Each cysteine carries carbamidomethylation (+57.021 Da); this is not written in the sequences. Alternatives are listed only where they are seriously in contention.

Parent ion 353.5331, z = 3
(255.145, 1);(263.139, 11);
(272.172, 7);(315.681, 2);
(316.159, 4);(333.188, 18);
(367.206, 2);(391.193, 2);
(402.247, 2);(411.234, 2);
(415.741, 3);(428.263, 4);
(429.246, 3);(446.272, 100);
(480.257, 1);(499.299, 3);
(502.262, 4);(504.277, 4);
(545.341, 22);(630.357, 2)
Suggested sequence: DLSLKTEPR
Reliability: 0.90
Mass error: +0.7 ppm
Neutral mass: 1057.577 Da
Interpreted peaks:
(255.145, 1) "y2-NH3";(263.139, 11) "n/a";
(272.172, 7) "y2";(315.681, 2) "y5^2+";
(316.159, 4) "n/a";(333.188, 18) "n/a";
(367.206, 2) "n/a";(391.193, 2) "n/a";
(402.247, 2) "n/a";(411.234, 2) "n/a";
(415.741, 3) "y7^2+";(428.263, 4) "n/a";
(429.246, 3) "n/a";(446.272, 100) "n/a";
(480.257, 1) "n/a";(499.299, 3) "n/a";
(502.262, 4) "y4";(504.277, 4) "n/a";
(545.341, 22) "n/a";(630.357, 2) "y5"

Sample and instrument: The material is from Myxococcus xanthus. Experimental condition: material: cells; treatment: biotin 100 µM and cephalexin 35 µg/ml; time: 4 h; medium: 1% CTT liquid medium; extract: streptavidin enrichment of biotinylated proteins, on-bead tryptic digest. Digestion: trypsin. Tandem mass spectra were obtained on Orbitrap Exploris 480 by means of HCD fragmentation.